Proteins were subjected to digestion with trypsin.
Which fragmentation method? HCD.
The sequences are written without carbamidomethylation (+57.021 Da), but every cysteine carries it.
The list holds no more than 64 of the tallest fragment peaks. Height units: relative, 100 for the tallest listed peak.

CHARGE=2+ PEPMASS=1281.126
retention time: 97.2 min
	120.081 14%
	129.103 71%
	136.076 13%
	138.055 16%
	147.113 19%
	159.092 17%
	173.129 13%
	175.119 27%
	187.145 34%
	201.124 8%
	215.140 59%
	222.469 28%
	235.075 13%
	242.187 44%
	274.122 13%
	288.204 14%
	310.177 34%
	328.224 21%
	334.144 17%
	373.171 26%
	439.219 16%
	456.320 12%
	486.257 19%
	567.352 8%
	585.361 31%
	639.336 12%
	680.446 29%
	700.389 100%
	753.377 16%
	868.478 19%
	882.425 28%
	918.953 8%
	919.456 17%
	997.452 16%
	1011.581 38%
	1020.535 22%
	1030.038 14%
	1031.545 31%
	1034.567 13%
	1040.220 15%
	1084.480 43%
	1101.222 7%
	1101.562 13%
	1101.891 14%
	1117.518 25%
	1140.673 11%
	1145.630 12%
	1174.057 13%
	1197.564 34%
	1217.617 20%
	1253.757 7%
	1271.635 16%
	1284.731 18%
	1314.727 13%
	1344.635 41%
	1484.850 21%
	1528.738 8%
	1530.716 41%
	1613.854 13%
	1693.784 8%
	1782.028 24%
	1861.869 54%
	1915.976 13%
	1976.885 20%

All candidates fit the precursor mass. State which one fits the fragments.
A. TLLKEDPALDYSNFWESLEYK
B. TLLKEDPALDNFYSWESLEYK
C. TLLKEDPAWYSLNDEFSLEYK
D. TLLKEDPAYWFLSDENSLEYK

Choice D (TLLKEDPAYWFLSDENSLEYK).

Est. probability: 99%
Ions assigned: 120.081 (immonium F), 129.103 (y1-H2O), 136.076 (immonium Y), 147.113 (y1), 159.092 (immonium W), 173.129 (internal LS-CO), 187.145 (a2), 201.124 (internal LS), 215.140 (b2), 242.187 (internal LK), 310.177 (y2), 328.224 (b3), 373.171 (internal KED), 439.219 (y3), 456.320 (b4), 486.257 (internal LKED), 567.352 (b5-H2O), 585.361 (b5), 639.336 (y5), 700.389 (b6), 753.377 (y6), 868.478 (b8), 882.425 (y7), 997.452 (y8), 1031.545 (b9), 1084.480 (y9), 1117.518 (y18++), 1174.057 (y19++), 1197.564 (y10), 1217.617 (b10), 1344.635 (y11), 1530.716 (y12), 1693.784 (y13), 1861.869 (y15), 1976.885 (y16)